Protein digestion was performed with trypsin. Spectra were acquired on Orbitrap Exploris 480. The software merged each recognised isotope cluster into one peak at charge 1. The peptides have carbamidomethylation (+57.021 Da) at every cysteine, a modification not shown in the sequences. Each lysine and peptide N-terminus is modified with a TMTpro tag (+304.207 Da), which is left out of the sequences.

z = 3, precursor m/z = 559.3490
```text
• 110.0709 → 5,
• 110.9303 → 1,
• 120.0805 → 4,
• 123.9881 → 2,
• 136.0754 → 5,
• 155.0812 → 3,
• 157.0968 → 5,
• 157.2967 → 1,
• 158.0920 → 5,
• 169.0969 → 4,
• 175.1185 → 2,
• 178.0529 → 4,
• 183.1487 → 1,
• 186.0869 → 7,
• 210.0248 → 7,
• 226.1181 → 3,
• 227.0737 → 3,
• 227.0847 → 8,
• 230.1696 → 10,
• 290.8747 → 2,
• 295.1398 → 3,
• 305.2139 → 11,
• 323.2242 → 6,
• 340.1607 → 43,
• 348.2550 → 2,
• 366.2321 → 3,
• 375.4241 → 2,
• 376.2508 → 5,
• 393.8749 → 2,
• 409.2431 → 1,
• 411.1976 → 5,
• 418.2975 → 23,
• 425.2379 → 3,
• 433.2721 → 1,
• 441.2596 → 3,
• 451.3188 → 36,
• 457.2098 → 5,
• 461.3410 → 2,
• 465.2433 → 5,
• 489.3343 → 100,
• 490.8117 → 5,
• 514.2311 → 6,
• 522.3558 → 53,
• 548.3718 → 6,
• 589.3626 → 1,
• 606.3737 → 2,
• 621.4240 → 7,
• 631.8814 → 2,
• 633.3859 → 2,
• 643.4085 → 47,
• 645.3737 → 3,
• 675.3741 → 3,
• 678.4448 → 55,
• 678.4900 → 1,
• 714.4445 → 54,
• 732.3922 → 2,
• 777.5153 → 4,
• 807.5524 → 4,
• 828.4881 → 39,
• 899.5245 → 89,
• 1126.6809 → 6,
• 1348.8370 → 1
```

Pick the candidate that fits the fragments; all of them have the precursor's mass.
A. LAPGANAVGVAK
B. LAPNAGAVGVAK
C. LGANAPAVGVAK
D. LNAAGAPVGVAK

Candidate A. Matches among the b and y ions: 11 for A, 9 for B, 8 for C and 7 for D.

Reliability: confident, 99%
Assignments: y1 at 451.3188, y2 at 522.3558, y3 at 621.4240, y4 at 678.4448, y5 at 777.5153, b1 at 418.2975, b2 at 489.3343, b4 at 643.4085, b5 at 714.4445, b6 at 828.4881, b7 at 899.5245, a2 at 461.3410, PG internal at 155.0812, VG internal at 157.0968, AN-CO internal at 158.0920, AP internal at 169.0969, AN internal at 186.0869, APG internal at 226.1181, PGAN internal at 340.1607, PGANA internal at 411.1976, tag ion at 305.2139